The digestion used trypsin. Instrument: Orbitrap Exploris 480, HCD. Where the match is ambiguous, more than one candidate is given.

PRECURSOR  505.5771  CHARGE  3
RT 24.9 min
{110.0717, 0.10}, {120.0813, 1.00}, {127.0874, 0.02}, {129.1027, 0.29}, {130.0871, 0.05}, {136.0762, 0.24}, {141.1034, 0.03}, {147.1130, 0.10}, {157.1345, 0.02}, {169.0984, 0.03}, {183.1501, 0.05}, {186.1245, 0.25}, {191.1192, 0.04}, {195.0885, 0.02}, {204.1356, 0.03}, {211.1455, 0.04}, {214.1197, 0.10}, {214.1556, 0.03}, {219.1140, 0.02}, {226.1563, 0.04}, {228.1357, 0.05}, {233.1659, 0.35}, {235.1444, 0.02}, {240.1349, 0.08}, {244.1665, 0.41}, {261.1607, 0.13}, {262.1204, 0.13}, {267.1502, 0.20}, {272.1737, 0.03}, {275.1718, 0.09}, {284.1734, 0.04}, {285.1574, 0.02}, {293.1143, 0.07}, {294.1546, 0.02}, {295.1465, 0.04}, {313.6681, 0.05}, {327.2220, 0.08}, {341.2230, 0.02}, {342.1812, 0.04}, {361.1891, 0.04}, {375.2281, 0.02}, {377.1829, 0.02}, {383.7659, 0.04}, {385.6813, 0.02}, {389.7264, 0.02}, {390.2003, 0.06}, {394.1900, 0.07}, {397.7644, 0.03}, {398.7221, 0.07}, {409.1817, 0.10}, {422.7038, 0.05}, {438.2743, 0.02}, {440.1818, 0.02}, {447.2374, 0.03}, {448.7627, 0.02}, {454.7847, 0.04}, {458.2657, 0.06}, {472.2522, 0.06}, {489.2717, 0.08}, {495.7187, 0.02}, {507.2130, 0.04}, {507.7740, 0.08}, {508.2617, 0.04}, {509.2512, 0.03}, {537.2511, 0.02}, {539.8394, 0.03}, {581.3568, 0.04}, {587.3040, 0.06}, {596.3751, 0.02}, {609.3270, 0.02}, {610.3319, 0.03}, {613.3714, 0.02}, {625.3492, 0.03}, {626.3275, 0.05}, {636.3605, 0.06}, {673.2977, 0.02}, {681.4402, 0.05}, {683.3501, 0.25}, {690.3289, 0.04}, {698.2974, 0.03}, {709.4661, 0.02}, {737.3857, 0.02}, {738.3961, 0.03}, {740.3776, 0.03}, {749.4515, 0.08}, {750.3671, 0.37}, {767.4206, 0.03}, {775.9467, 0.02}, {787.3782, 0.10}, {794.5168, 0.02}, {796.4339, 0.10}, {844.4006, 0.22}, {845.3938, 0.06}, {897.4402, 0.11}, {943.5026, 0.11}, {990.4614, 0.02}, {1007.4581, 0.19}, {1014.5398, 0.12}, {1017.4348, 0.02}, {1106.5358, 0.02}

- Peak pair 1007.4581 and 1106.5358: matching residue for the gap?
  Observed difference: 99.0777. Matching residue: valine (V). Residue mass: 99.0684.

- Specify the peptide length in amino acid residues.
  12 residues in total.

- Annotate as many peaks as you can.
  y1 +K = 147.1130, y2 +H = 284.1734, y3 +Y = 447.2374, y5 +NE = 690.3289, y6 +P = 787.3782, y6 2+ = 394.1900, y7 +G = 844.4006, y7 2+ = 422.7038, y8 +Y = 1007.4581, y9 +V = 1106.5358, b2 +FF = 295.1465, b4 +NV = 508.2617, y1-H2O = 129.1027, y1-NH3 = 130.0871, y5-NH3 = 673.2977, y6-NH3 2+ = 385.6813, y8-NH3 2+ = 495.7187, a2 = 267.1502, FNV internal = 361.1891, NVY internal = 377.1829, Imm-H = 110.0717, Imm-F = 120.0813, Imm-Y = 136.0762

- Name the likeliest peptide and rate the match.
  1) FFNVYGPNEYHK	secure, 99%
Probable co-eluting peptide: LFYEVDPK [z=2] - y2 = 244.1665, b2 = 261.1607, y4 = 458.2657, y5 = 587.3040, y6 = 750.3671, y7 = 897.4402